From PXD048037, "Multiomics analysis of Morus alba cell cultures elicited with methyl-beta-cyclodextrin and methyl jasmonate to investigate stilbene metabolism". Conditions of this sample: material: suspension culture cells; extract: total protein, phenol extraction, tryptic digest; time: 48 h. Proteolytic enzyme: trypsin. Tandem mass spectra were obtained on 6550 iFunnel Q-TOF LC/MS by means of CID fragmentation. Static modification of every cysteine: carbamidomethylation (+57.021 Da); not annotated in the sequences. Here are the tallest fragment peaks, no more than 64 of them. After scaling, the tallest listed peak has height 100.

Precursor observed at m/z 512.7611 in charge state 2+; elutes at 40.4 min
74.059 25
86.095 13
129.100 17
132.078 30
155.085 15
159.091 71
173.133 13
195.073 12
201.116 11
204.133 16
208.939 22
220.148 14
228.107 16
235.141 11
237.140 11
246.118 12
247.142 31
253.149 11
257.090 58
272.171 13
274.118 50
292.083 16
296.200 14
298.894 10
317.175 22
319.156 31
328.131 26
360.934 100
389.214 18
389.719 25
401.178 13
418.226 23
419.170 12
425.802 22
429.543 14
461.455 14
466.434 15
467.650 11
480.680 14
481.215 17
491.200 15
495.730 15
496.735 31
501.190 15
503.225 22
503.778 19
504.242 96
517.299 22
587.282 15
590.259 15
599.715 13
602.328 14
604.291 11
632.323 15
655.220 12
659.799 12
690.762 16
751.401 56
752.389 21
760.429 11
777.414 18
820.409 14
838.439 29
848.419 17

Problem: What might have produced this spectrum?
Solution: WSAYVVDGK
P(correct): 0.99

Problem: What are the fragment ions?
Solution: y1-H2O = 129.100; immonium W = 159.091; y2 = 204.133; b2 = 274.118; y3 = 319.156; y4 = 418.226; parent-NH3++ = 504.242; y5 = 517.299; y7 = 751.401; y8-H2O = 820.409; y8 = 838.439

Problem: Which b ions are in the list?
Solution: b2.

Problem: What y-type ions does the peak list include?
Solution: y2, y3, y4, y5, y7 and y8.